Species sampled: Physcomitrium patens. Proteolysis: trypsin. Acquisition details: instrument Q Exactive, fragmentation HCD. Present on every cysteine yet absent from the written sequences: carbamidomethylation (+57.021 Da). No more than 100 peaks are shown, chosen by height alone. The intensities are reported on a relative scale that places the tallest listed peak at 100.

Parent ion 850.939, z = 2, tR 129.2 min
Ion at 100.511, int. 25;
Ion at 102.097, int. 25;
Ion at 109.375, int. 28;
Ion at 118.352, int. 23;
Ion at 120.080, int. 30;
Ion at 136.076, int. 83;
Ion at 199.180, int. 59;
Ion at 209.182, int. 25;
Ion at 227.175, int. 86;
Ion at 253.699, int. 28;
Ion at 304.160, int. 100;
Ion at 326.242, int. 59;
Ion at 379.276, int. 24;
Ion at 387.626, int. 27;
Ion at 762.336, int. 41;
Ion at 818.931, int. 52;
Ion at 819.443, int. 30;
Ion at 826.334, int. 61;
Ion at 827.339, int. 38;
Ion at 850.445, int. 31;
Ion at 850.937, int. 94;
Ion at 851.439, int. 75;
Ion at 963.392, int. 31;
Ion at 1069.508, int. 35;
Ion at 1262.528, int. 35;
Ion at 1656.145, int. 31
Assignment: ILVIEGLHPM(+15.99)YDER
Reliability: highly likely
Other candidates: none
Mods: oxidation on M10; Bonds covered: 6 of 13; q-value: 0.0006; Residues the ladder does not order: E5-L7, P9-D12, E13-R14
Fragment matches: y2 at 304.160; y6 at 826.334; y7 at 963.392; y10 at 1262.528; b2 at 227.175; b3 at 326.242; y6-64 at 762.336; a2 at 199.180; parent-64^2+ at 818.931; parent^2+ at 850.937; imm. Y at 136.076; y6 13C at 827.339; parent^2+ 13C at 851.439